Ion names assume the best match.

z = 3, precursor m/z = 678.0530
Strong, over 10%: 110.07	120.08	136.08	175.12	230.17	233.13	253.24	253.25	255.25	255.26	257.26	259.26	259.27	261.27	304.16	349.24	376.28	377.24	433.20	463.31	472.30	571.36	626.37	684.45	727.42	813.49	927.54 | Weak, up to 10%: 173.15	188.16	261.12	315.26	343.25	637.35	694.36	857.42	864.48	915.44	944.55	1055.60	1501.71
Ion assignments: y1 (376.28), y2 (463.31), y3 (626.37), y4 (727.42), y5 (864.48), b1 (343.25), b2 (472.30), b3 (571.36), b4 (684.45), b5 (813.49), b6 (927.54), b7 (1055.60), a1 (315.26), imm H (110.07), imm Y (136.08), intact tag (230.17)
Candidate: [+229.1629]-LEVLENQLHTYSK[+229.1629]
Assignment confidence: very high
Modified residues: a TMT 6/10/11-plex tag on the N-terminus and a TMT 6/10/11-plex tag on K13
Theoretical neutral mass: 2031.1406 Da
Explained intensity: 41%
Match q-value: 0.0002
Protein: Sarcolemmal membrane-associated protein (MGAL_10B075271, A0A8B6FWP6)
Protein positions: 211-223
Species: Mytilus galloprovincialis
Observed mass: 2031.137 Da

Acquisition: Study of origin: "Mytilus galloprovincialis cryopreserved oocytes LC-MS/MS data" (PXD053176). The origin of the sample is Mytilus galloprovincialis. Sample details: material: oocytes; multiplexed conditions: seawater control, DMSO 1.5 M, ethylene glycol 1.5 M, each cryoprotectant with flash freezing or monitored slow freezing; fraction: 5. Proteins were subjected to digestion with trypsin. The experiment used LTQ Orbitrap Elite as its mass spectrometer.